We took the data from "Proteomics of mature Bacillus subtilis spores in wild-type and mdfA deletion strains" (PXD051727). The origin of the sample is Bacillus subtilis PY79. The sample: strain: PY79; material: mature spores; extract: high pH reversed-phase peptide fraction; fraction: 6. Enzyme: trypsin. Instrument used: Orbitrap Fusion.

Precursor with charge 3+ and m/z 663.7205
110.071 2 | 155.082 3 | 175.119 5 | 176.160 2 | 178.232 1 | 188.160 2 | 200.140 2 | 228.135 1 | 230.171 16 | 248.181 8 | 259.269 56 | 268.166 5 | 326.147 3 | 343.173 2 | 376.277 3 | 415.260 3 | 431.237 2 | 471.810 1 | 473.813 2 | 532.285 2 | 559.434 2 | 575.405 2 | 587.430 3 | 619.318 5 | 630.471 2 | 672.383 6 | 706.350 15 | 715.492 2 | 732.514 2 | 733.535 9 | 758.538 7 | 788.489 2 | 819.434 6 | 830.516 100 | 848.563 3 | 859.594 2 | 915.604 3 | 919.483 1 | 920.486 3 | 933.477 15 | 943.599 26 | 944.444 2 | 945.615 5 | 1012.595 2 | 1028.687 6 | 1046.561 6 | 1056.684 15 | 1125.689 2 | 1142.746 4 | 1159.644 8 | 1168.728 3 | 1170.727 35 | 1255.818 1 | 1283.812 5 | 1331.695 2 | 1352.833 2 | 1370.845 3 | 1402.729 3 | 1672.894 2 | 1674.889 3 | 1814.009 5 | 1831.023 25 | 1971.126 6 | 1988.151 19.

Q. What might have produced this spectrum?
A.
1. [+229.1629]-K[+229.1629]AGDIINISSTAGQR (0.99)

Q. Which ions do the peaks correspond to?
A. y1 (175.119); internal-IN-CO (200.140); internal-IN (228.135); tag ion (230.171); y3-NH3 (343.173); y4 (431.237); y5 (532.285); a1 (559.434); b1 (587.430); y6 (619.318); a2 (630.471); y7 (706.350); b3 (715.492); y8 (819.434); b4 (830.516); a5 (915.604); y9 (933.477); b5 (943.599); a6 (1028.687); y10 (1046.561); b6 (1056.684); y11 (1159.644); b7 (1170.727); a8 (1255.818); b8 (1283.812); y13 (1331.695); b9-H2O (1352.833); b9 (1370.845); y14 (1402.729)

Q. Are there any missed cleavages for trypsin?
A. Yes: after K1 (1 in all).